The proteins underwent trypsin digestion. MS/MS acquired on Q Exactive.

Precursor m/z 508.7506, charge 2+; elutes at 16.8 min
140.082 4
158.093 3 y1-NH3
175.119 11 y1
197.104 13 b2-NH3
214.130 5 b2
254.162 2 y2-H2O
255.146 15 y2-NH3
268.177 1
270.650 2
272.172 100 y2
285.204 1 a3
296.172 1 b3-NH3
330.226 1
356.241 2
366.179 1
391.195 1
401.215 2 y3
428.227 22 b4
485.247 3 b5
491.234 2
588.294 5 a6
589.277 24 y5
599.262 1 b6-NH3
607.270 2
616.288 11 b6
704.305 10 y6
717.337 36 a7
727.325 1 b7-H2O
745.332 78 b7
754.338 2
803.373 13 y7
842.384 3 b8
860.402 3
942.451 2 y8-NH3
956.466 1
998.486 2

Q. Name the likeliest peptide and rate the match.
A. GRVDGMEPR (99%)

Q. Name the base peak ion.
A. m/z 272.172 is y2: the last 2 residues (PR), charge 1+.

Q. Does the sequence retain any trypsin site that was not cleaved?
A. Yes, 1: after R2.

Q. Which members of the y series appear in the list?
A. y1, y2, y3, y5, y6 and y7.

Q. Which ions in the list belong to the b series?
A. b2, b4, b5, b6, b7 and b8.